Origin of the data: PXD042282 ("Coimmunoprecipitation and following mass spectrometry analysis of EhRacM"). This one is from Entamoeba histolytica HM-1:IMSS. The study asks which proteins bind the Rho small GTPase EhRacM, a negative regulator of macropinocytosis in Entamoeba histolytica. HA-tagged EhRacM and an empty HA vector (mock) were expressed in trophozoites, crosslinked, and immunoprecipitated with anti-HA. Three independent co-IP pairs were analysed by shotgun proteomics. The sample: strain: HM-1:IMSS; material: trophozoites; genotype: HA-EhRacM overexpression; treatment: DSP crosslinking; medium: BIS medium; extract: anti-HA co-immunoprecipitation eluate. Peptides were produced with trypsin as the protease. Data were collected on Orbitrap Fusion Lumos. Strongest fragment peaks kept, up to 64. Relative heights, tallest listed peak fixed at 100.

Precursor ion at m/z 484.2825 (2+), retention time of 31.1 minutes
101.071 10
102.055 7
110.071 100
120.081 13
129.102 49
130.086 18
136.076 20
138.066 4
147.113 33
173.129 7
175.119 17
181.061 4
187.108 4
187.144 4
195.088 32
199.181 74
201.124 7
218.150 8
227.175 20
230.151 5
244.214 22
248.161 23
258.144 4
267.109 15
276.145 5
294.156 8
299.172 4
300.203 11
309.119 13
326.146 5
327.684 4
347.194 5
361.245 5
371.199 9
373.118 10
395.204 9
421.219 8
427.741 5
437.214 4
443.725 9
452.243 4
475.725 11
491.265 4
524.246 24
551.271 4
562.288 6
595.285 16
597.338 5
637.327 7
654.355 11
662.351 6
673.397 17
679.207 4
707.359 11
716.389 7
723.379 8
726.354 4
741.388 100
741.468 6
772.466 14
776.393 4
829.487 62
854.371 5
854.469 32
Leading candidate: ILSGLHEAK (confident, 99%)
Mods: none
Elemental formula: C43H74N12O13
Intensity explained: 54%
Bonds covered: 7 of 8
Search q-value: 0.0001
Taxon: Entamoeba histolytica
Fragment matches: [(102.06, "imm. E"), (110.07, "imm. H"), (129.10, "y1-18"), (130.09, "y1-17"), (147.11, "y1"), (199.18, "a2"), (201.12, "y2-17"), (218.15, "y2"), (227.18, "b2"), (258.14, "LSG internal"), (267.11, "HE internal"), (299.17, "y5^2"), (327.68, "y6^2"), (347.19, "y3"), (371.20, "y7^2"), (395.20, "SGLH internal"), (427.74, "y8^2"), (437.21, "GLHE internal"), (597.34, "y5"), (637.33, "y6-17"), (654.36, "y6"), (723.38, "y7-18"), (741.39, "y7"), (854.47, "y8")]